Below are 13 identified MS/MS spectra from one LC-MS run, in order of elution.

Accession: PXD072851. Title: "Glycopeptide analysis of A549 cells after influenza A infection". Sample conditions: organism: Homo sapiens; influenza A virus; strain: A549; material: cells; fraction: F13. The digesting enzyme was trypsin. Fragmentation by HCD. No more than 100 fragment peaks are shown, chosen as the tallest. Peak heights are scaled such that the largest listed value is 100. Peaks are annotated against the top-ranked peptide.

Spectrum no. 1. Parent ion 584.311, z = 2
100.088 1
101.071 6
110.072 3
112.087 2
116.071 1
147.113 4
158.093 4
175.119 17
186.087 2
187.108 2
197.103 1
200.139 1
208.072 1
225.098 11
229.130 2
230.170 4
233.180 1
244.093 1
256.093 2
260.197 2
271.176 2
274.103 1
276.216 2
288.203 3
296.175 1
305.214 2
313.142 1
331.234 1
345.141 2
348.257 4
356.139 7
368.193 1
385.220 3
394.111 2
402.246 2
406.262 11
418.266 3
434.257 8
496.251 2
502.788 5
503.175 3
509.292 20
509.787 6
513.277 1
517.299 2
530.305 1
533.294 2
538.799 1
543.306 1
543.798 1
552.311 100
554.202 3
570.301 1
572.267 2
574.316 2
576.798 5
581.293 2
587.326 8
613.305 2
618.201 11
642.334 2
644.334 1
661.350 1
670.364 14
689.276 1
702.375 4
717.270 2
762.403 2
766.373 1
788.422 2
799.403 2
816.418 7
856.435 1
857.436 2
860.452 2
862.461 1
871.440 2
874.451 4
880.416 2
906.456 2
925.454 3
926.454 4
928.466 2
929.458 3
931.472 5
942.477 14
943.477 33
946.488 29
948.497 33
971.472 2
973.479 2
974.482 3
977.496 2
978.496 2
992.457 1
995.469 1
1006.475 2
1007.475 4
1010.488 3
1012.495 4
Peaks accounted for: 101.071 -> imm Q, 112.087 -> imm R-NH3, 158.093 -> y1-NH3, 175.119 -> y1, 271.176 -> y2-NH3, 288.203 -> y2, 305.214 -> intact tag, 385.220 -> y3-NH3, 402.246 -> y3, 406.262 -> a1, 434.257 -> b1, 513.277 -> y4-NH3, 530.305 -> y4, 552.311 -> p-CH4SO^2, 570.301 -> y5-NH3, 574.316 -> b3-CH4SO, 581.293 -> b2, 587.326 -> y5, 670.364 -> y6-CH4SO, 702.375 -> b4-CH4SO, 766.373 -> b4, 816.418 -> b5-CH4SO, 880.416 -> b5
Candidates, best first:
- [+304.2071]-EM[+15.9949]GQNLR [very likely, 90%]
Bonds covered: 6 of 6; Order not fixed by the main ion series: none

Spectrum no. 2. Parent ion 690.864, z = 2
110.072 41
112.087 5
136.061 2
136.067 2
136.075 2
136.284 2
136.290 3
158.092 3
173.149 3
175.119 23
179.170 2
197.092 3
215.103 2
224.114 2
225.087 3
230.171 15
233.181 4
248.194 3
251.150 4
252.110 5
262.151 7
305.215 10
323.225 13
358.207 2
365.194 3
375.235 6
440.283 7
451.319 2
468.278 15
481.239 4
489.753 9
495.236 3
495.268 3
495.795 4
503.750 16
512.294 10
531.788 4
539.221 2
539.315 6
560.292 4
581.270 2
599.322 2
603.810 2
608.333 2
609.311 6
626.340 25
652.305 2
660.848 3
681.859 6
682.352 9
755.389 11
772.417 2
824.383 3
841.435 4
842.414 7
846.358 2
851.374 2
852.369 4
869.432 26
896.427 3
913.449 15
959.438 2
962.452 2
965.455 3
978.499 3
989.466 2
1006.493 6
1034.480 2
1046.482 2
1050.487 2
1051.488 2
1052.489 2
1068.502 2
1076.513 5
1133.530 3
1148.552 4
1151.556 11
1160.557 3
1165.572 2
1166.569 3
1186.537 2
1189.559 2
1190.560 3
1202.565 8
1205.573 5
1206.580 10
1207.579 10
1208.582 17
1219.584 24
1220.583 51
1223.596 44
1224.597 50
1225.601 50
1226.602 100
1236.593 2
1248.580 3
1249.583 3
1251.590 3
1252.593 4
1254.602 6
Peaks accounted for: 110.072 -> imm H, 112.087 -> imm R-NH3, 136.075 -> imm Y, 158.092 -> y1-NH3, 175.119 -> y1, 262.151 -> y2, 305.215 -> intact tag, 358.207 -> y3-NH3, 365.194 -> NHL internal, 375.235 -> y3, 440.283 -> a1, 468.278 -> b1, 495.236 -> b6-NH3^2, 495.268 -> y4-NH3, 503.750 -> b6^2, 512.294 -> y4, 539.315 -> b2, 560.292 -> b7^2, 603.810 -> b8^2, 608.333 -> b3-H2O, 609.311 -> y5-NH3, 681.859 -> p-H2O^2, 682.352 -> p-NH3^2, 755.389 -> b4, 841.435 -> a5, 842.414 -> y7, 869.432 -> b5, 896.427 -> y8-NH3, 913.449 -> y8, 978.499 -> a6, 989.466 -> b6-NH3, 1006.493 -> b6
Candidates, best first:
- [+304.2071]-YASENHLSR [near certain, 99%]
Bonds covered: 7 of 8; Order not fixed by the main ion series: S3-E4

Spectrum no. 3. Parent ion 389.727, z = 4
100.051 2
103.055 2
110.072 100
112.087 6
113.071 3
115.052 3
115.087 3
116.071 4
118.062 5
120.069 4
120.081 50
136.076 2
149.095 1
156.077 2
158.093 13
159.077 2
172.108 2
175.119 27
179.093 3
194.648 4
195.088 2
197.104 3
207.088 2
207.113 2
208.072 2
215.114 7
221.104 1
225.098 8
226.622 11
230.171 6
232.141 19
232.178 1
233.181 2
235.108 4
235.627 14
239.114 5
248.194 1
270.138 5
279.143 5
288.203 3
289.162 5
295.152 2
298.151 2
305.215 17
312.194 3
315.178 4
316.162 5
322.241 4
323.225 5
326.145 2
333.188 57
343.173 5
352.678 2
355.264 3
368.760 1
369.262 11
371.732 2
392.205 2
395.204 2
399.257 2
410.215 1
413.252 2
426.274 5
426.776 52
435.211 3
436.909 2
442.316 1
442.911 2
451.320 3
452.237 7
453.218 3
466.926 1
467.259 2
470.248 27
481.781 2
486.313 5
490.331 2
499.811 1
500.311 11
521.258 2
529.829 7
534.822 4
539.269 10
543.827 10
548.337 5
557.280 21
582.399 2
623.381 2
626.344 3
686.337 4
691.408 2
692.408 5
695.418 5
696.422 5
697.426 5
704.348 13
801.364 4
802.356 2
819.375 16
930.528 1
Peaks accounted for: 110.072 -> imm H, 112.087 -> imm R-NH3, 120.081 -> imm F, 158.093 -> y1-NH3, 159.077 -> TG internal, 175.119 -> y1, 197.104 -> SH-CO internal, 207.088 -> SH-H2O internal, 207.113 -> FS-CO internal, 215.114 -> y2-NH3, 221.104 -> HT-H2O internal, 225.098 -> SH internal, 226.622 -> y4-H2O^2, 232.141 -> y2, 235.108 -> FS internal, 235.627 -> y4^2, 239.114 -> HT internal, 270.138 -> y5-H2O^2, 279.143 -> y5^2, 305.215 -> intact tag, 315.178 -> y3-H2O, 316.162 -> y3-NH3, 326.145 -> SHT internal, 333.188 -> y3, 352.678 -> y6^2, 369.262 -> b1^2, 426.776 -> b2^2, 452.237 -> y4-H2O, 453.218 -> y4-NH3, 470.248 -> y4, 500.311 -> b3^2, 534.822 -> b4-H2O^2, 539.269 -> y5-H2O, 543.827 -> b4^2, 557.280 -> y5, 686.337 -> y6-H2O, 704.348 -> y6, 801.364 -> y7-H2O, 802.356 -> y7-NH3, 819.375 -> y7
Candidates, best first:
- [+304.2071]-K[+304.2071]DFSHTGR [near certain, 99%]
Bonds covered: 7 of 7; Order not fixed by the main ion series: none

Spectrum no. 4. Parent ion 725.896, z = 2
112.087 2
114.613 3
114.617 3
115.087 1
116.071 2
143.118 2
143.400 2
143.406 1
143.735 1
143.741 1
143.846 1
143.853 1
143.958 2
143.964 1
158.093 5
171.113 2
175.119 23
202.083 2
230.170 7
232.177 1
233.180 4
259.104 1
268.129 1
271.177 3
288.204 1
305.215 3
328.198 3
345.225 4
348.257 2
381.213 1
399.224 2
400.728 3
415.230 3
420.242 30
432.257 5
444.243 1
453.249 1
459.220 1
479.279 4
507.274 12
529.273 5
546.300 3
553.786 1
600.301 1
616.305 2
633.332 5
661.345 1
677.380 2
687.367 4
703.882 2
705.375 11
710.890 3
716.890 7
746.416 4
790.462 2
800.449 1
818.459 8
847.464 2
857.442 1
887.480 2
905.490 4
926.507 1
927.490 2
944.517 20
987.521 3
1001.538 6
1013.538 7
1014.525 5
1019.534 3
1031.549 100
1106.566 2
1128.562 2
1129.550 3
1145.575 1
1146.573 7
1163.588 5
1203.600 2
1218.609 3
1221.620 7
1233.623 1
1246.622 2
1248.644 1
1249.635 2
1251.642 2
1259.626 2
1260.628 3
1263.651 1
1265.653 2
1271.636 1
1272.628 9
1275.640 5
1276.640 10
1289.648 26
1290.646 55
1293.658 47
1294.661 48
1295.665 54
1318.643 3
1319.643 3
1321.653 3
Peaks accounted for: 112.087 -> imm R-NH3, 143.118 -> GI-CO internal, 158.093 -> y1-NH3, 171.113 -> GI internal, 175.119 -> y1, 202.083 -> SN internal, 259.104 -> NSG internal, 271.177 -> y2-NH3, 288.204 -> y2, 305.215 -> intact tag, 328.198 -> y3-NH3, 345.225 -> y3, 399.224 -> SPTL internal, 415.230 -> y4-NH3, 420.242 -> b1, 432.257 -> y4, 479.279 -> a2, 507.274 -> b2, 529.273 -> y5-NH3, 546.300 -> y5, 600.301 -> PTLSNS internal, 616.305 -> y6-NH3, 633.332 -> y6, 677.380 -> a4, 687.367 -> b4-H2O, 705.375 -> b4, 716.890 -> p-H2O^2, 746.416 -> y7, 790.462 -> a5, 800.449 -> b5-H2O, 818.459 -> b5, 847.464 -> y8, 887.480 -> b6-H2O, 905.490 -> b6, 926.507 -> y9-H2O, 927.490 -> y9-NH3, 944.517 -> y9, 1013.538 -> y10-H2O, 1014.525 -> y10-NH3, 1019.534 -> b7, 1031.549 -> y10, 1106.566 -> b8, 1145.575 -> b9-H2O, 1163.588 -> b9
Candidates, best first:
- [+304.2071]-DSPTLSNSGIR [near certain, 99%]
Bonds covered: 10 of 10; Order not fixed by the main ion series: none

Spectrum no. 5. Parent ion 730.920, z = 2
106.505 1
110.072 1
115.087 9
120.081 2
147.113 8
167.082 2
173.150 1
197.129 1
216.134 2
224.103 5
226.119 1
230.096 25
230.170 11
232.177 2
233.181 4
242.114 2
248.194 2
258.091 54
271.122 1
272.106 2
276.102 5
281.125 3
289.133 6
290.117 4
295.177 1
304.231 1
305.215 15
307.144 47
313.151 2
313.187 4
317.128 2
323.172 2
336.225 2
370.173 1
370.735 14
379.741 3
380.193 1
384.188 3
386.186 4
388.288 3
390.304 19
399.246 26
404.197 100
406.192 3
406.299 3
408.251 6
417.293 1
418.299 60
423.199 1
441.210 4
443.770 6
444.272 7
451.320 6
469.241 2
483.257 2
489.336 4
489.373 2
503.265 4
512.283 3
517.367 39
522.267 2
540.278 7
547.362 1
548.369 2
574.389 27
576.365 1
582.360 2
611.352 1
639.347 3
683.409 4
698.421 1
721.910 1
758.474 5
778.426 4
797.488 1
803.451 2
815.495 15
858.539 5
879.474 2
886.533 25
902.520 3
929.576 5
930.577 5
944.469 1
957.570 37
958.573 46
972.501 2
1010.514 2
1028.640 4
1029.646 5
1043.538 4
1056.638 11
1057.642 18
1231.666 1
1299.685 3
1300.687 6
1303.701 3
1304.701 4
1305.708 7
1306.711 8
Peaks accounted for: 305.215 -> intact tag, 390.304 -> a1, 418.299 -> b1, 451.320 -> y1, 489.336 -> b2, 522.267 -> y7^2, 548.369 -> a3, 576.365 -> b3, 582.360 -> y2, 683.409 -> y3, 721.910 -> p-H2O^2, 778.426 -> b5, 879.474 -> b6, 972.501 -> y6, 1010.514 -> b7, 1043.538 -> y7
Candidates, best first:
- [+304.2071]-LASSDTMK[+304.2071] [very likely, 90%]
Bonds covered: 6 of 7; Order not fixed by the main ion series: S4-D5

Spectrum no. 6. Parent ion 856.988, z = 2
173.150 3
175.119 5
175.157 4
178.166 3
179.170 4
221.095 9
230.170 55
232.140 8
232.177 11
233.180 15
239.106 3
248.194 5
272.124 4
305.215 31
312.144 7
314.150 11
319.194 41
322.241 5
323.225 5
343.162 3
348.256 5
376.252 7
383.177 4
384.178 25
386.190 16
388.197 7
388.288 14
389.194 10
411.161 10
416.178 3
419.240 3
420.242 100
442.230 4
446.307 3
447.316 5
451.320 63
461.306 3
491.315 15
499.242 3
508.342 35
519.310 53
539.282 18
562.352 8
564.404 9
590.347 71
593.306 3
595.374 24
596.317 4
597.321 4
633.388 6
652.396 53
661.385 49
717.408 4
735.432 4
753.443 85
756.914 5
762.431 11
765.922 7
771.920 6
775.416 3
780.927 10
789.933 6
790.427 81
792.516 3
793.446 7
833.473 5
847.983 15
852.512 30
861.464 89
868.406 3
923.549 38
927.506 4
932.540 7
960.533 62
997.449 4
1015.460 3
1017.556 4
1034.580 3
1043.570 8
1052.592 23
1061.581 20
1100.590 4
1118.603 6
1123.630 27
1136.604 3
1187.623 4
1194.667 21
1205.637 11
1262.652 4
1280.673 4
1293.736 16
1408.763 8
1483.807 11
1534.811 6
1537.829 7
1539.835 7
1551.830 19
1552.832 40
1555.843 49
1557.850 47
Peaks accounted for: 272.124 -> AAE internal, 305.215 -> intact tag, 343.162 -> AAEA internal, 420.242 -> b1, 451.320 -> y1, 491.315 -> a2, 508.342 -> y2, 519.310 -> b2, 562.352 -> a3, 590.347 -> b3, 595.374 -> y3, 633.388 -> a4, 652.396 -> y4, 661.385 -> b4, 735.432 -> y5-H2O, 753.443 -> y5, 762.431 -> a5, 790.427 -> b5, 833.473 -> a6, 847.983 -> p-H2O^2, 852.512 -> y6, 861.464 -> b6, 923.549 -> y7, 932.540 -> a7, 960.533 -> b7, 1034.580 -> y8-H2O, 1043.570 -> b8-H2O, 1052.592 -> y8, 1061.581 -> b8, 1100.590 -> b9-H2O, 1118.603 -> b9, 1123.630 -> y9, 1187.623 -> b10-H2O, 1194.667 -> y10, 1205.637 -> b10, 1262.652 -> b11, 1293.736 -> y11
Candidates, best first:
- [+304.2071]-DVAAEAVTGSGK[+304.2071] [near certain, 99%]
Bonds covered: 11 of 11; Order not fixed by the main ion series: none

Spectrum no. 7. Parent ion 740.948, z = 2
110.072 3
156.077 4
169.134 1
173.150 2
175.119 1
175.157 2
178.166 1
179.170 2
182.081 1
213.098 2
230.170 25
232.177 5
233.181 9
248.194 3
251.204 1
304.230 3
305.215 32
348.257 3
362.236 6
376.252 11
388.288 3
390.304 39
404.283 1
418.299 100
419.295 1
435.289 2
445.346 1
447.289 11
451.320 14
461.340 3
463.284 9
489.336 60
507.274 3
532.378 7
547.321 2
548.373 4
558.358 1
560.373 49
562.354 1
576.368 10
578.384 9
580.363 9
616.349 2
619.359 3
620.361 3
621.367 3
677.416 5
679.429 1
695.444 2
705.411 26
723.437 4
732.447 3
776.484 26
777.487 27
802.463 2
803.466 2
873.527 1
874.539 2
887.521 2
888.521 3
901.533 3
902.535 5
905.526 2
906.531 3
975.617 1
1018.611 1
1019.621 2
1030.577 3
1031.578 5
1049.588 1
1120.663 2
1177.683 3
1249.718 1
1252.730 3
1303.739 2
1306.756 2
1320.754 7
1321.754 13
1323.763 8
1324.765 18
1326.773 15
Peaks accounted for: 305.215 -> intact tag, 362.236 -> b1, 435.289 -> a2, 451.320 -> y1, 463.284 -> b2, 548.373 -> a3, 558.358 -> b3-H2O, 562.354 -> y2-H2O, 576.368 -> b3, 580.363 -> y2, 677.416 -> a4, 679.429 -> y3, 705.411 -> b4, 776.484 -> y4, 802.463 -> b5, 887.521 -> y5-H2O, 901.533 -> b6, 905.526 -> y5, 1018.611 -> y6, 1030.577 -> b7
Candidates, best first:
- [+304.2071]-GTLEPVEK[+304.2071] [near certain, 99%]
Bonds covered: 7 of 7; Order not fixed by the main ion series: none

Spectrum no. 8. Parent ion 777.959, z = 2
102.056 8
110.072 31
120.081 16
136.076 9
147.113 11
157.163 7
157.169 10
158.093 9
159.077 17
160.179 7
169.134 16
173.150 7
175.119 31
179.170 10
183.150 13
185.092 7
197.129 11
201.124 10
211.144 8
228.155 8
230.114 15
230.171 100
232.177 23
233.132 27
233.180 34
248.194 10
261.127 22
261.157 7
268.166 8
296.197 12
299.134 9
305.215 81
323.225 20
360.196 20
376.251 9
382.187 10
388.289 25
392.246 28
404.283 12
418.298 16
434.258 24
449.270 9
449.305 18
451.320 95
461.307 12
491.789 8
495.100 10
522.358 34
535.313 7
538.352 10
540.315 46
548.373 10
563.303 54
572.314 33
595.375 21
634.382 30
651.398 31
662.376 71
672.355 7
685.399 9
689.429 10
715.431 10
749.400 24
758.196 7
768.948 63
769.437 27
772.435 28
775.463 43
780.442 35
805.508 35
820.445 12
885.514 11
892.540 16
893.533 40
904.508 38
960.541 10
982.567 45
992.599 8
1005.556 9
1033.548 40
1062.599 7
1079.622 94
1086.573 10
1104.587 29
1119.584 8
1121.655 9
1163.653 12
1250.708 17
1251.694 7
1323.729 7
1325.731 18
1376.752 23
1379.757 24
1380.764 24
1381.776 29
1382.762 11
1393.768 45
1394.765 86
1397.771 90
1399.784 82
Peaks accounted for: 102.056 -> imm E, 305.215 -> intact tag, 392.246 -> b1, 449.270 -> b2, 451.320 -> y1, 522.358 -> y2, 535.313 -> a3, 634.382 -> a4, 651.398 -> y3, 662.376 -> b4, 768.948 -> p-H2O^2, 769.437 -> p-NH3^2, 775.463 -> b5, 780.442 -> y4, 893.533 -> y5, 904.508 -> b6, 992.599 -> y6, 1005.556 -> a7, 1033.548 -> b7, 1086.573 -> b8-H2O, 1104.587 -> b8, 1163.653 -> y8
Candidates, best first:
- [+304.2071]-SGNVLEEAK[+304.2071] [very likely, 90%]
Bonds covered: 8 of 8; Order not fixed by the main ion series: none
Likely co-fragmented peptide: [+304.2071]-EEVSPLGSK[+304.2071]/2 at m/z 777.45, with 538.352 -> y2, 563.303 -> b2, 595.375 -> y3, 749.400 -> b4, 805.508 -> y5, 892.540 -> y6

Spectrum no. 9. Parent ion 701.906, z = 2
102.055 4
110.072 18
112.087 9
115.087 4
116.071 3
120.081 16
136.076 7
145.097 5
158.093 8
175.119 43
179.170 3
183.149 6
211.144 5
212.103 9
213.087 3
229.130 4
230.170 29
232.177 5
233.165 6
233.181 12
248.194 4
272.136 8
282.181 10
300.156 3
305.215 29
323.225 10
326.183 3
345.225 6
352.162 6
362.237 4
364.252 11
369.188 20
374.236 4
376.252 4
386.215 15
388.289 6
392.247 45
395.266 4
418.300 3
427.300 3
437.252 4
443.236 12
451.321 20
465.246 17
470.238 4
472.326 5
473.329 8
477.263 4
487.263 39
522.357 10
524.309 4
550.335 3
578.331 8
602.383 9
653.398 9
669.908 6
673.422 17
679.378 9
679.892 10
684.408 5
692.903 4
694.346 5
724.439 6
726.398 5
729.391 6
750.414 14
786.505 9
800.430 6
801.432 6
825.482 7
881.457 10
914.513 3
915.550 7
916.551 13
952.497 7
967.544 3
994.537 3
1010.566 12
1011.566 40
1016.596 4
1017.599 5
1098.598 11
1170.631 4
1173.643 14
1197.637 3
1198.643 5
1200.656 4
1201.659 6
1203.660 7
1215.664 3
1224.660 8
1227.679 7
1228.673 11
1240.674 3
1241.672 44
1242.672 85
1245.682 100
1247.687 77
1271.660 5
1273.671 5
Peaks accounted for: 305.215 -> intact tag, 437.252 -> a1, 451.321 -> y1, 465.246 -> b1, 522.357 -> y2, 550.335 -> a2, 578.331 -> b2, 653.398 -> y3, 679.378 -> b3, 692.903 -> p-H2O^2, 724.439 -> y4, 750.414 -> b4, 825.482 -> y5, 881.457 -> b5, 952.497 -> b6
Candidates, best first:
- [+304.2071]-C[+57.0215]ITAMAK[+304.2071] [very likely, 90%]
Bonds covered: 6 of 6; Order not fixed by the main ion series: none
Likely co-fragmented peptide: [+304.2071]-SPLALETPNR/2 at m/z 701.40, with 175.119 -> y1, 386.215 -> y3, 487.263 -> y4, 602.383 -> b3, 673.422 -> b4, 729.391 -> y6, 786.505 -> b5, 800.430 -> y7, 915.550 -> b6, 1010.566 -> y9, 1016.596 -> b7

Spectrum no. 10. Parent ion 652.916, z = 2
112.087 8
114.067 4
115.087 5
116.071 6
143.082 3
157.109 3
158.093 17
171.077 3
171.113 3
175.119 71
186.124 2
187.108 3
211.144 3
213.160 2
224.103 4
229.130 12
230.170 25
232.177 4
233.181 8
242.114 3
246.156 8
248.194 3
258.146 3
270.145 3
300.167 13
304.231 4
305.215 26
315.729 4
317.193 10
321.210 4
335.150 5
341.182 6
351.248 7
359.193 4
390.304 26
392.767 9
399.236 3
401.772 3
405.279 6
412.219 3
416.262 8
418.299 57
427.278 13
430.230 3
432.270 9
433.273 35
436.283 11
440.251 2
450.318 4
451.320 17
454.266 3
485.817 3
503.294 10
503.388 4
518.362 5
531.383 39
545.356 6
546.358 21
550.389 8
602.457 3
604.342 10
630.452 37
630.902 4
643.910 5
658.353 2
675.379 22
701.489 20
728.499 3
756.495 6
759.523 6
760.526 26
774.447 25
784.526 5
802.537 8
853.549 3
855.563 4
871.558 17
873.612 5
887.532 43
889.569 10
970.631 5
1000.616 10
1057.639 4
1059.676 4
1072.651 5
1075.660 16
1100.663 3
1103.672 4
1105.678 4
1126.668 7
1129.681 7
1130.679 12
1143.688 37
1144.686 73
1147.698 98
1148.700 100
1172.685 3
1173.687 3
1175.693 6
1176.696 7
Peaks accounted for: 112.087 -> imm R-NH3, 157.109 -> y1-H2O, 158.093 -> y1-NH3, 175.119 -> y1, 229.130 -> y2-NH3, 246.156 -> y2, 258.146 -> SVA internal, 300.167 -> y3-NH3, 305.215 -> intact tag, 317.193 -> y3, 359.193 -> VATS internal, 390.304 -> a1, 399.236 -> y4-NH3, 416.262 -> y4, 418.299 -> b1, 503.294 -> y5, 503.388 -> a2, 531.383 -> b2, 602.457 -> a3, 604.342 -> y6, 630.452 -> b3, 643.910 -> p-H2O^2, 658.353 -> y7-NH3, 675.379 -> y7, 701.489 -> b4, 774.447 -> y8, 784.526 -> b5-H2O, 802.537 -> b5, 871.558 -> b6-H2O, 887.532 -> y9, 889.569 -> b6, 970.631 -> b7-H2O, 1059.676 -> b8
Candidates, best first:
- [+304.2071]-LLVATSVAAR [near certain, 99%]
Bonds covered: 9 of 9; Order not fixed by the main ion series: none

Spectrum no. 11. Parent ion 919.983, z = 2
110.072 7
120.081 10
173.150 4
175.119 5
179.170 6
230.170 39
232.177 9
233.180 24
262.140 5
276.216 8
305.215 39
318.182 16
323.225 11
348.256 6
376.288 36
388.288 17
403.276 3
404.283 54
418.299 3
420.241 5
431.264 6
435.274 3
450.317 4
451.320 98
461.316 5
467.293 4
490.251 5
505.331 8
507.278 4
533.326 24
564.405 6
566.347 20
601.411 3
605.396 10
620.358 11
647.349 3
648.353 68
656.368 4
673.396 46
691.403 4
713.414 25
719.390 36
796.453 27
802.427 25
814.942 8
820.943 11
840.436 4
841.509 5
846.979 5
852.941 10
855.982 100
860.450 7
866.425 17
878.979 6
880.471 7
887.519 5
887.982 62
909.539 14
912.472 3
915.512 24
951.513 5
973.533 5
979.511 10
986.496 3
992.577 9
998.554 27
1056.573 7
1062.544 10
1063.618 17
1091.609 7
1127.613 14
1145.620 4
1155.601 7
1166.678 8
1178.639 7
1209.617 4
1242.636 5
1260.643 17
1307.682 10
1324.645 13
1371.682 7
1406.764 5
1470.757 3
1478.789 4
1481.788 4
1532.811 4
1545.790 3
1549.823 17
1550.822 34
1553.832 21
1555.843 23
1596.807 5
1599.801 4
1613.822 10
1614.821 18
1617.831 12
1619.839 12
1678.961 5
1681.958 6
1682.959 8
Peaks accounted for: 120.081 -> imm F, 305.215 -> intact tag, 376.288 -> a1, 404.283 -> b1, 451.320 -> y1, 505.331 -> a2, 533.326 -> b2, 566.347 -> y2, 620.358 -> a3, 648.353 -> b3, 713.414 -> y3, 719.390 -> b4, 796.453 -> y4-CH4SO, 802.427 -> b5-CH4SO, 860.450 -> y4, 866.425 -> b5, 887.982 -> p-CH4SO^2, 909.539 -> y5-CH4SO, 915.512 -> b6-CH4SO, 951.513 -> a6, 973.533 -> y5, 979.511 -> b6, 1056.573 -> y6-CH4SO, 1062.544 -> b7-CH4SO, 1127.613 -> y7-CH4SO, 1209.617 -> b8-CH4SO, 1242.636 -> y8-CH4SO, 1324.645 -> b9-CH4SO, 1371.682 -> y9-CH4SO
Candidates, best first:
- [+304.2071]-VEDAM[+15.9949]LM[+15.9949]FDK[+304.2071] [near certain, 99%]
Bonds covered: 9 of 9; Order not fixed by the main ion series: none

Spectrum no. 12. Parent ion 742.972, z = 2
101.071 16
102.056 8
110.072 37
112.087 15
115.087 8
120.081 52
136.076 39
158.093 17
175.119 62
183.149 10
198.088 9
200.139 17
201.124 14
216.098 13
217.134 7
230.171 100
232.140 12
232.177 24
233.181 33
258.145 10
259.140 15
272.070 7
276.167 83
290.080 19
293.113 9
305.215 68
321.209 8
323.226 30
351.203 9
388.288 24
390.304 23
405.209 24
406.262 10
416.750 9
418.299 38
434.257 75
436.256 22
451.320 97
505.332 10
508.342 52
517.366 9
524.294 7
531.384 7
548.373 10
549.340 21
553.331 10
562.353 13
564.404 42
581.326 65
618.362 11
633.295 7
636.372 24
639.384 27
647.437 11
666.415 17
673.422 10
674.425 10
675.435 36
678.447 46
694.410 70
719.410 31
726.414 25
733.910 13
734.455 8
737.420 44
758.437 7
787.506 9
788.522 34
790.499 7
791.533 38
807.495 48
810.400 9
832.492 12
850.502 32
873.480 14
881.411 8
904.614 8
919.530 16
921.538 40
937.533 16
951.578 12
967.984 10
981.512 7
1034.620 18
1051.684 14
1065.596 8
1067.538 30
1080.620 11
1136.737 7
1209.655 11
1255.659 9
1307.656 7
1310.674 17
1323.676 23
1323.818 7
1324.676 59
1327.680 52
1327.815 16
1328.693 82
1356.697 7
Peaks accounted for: 102.056 -> imm E, 120.081 -> imm F, 305.215 -> intact tag, 406.262 -> a1, 434.257 -> b1, 451.320 -> y1, 553.331 -> a2, 564.404 -> y2, 581.326 -> b2, 666.415 -> a3, 678.447 -> y3, 694.410 -> b3, 734.455 -> p-NH3^2, 791.533 -> y4, 807.495 -> b4, 904.614 -> y5, 921.538 -> b5, 1034.620 -> b6, 1051.684 -> y6
Candidates, best first:
- [+304.2071]-EFILNLK[+304.2071] [near certain, 99%]
Bonds covered: 6 of 6; Order not fixed by the main ion series: none
Likely co-fragmented peptide: [+304.2071]-ISGLIYEETR/2 at m/z 742.92, with 175.119 -> y1, 276.167 -> y2, 405.209 -> y3, 505.332 -> b2, 562.353 -> b3, 675.435 -> b4, 788.522 -> b5, 810.400 -> y6, 951.578 -> b6, 1067.538 -> y9, 1080.620 -> b7

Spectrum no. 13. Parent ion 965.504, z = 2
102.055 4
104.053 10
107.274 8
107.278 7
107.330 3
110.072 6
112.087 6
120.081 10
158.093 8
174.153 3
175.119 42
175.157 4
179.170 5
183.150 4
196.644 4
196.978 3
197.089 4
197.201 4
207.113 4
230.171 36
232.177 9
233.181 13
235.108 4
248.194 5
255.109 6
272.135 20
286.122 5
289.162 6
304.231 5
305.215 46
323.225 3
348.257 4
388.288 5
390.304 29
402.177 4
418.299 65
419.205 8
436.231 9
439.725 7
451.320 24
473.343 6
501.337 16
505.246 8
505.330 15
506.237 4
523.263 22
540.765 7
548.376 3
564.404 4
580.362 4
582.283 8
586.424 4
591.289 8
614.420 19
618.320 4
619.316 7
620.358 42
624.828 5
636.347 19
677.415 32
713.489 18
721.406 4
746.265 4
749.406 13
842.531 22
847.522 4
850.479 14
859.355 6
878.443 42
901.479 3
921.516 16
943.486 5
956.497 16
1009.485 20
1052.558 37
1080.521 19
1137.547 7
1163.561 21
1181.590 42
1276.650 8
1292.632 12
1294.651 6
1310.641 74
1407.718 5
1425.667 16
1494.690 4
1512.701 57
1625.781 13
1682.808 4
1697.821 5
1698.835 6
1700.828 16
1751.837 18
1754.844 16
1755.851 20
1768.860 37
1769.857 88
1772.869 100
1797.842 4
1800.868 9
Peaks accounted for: 102.055 -> imm E, 104.053 -> imm M, 112.087 -> imm R-NH3, 120.081 -> imm F, 158.093 -> y1-NH3, 175.119 -> y1, 207.113 -> SF-CO internal, 235.108 -> SF internal, 272.135 -> y2-NH3, 289.162 -> y2, 305.215 -> intact tag, 390.304 -> a1, 418.299 -> b1, 419.205 -> y3-NH3, 436.231 -> y3, 505.330 -> b2, 506.237 -> y4-NH3, 523.263 -> y4, 619.316 -> y5-NH3, 620.358 -> b3, 636.347 -> y5, 721.406 -> a4, 749.406 -> b4, 850.479 -> y7, 878.443 -> b5, 921.516 -> y8, 956.497 -> p-H2O^2, 1009.485 -> b6, 1052.558 -> y9, 1080.521 -> b7, 1163.561 -> b8-H2O, 1276.650 -> b9-H2O, 1292.632 -> y11-H2O, 1294.651 -> b9, 1310.641 -> y11, 1425.667 -> y12, 1494.690 -> y13-H2O, 1512.701 -> y13
Candidates, best first:
- [+304.2071]-LSDEEMATILSFNR [near certain, 99%]
Bonds covered: 12 of 13; Order not fixed by the main ion series: T8-I9